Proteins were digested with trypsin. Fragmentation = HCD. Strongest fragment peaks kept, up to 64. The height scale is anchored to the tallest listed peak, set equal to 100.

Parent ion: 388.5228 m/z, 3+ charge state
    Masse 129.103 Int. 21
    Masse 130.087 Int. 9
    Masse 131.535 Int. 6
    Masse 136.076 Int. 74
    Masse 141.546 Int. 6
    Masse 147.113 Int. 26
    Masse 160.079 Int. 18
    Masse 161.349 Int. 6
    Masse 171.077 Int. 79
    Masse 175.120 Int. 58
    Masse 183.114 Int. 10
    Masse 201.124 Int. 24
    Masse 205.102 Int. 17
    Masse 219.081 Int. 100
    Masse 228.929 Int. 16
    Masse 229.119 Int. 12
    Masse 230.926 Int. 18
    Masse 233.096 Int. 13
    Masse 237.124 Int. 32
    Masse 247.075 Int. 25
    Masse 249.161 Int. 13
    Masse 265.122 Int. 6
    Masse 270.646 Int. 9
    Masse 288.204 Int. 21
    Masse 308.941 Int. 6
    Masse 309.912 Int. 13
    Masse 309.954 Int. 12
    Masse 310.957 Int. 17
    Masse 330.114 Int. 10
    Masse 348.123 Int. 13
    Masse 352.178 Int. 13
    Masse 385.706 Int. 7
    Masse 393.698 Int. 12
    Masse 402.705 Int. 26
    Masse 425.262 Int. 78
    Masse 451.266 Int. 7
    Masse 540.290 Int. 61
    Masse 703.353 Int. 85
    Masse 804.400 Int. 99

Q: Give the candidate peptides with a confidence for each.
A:
1) IDMTYDHIR (confidence 0.99)

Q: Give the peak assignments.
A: 175.120 y(1), 288.204 y(2), 425.262 y(3), 540.290 y(4), 270.646 y(4)²⁺, 703.353 y(5), 352.178 y(5)²⁺, 804.400 y(6), 402.705 y(6)²⁺, 229.119 b(2), 393.698 y(6)-H2O²⁺, 201.124 a(2), 205.102 int. MT-CO, 219.081 int. DM-CO, 233.096 int. MT, 247.075 int. DM, 330.114 int. DMT-H2O, 348.123 int. DMT, 136.076 immonium Y

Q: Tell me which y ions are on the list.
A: y1, y2, y3, y4, y5 and y6.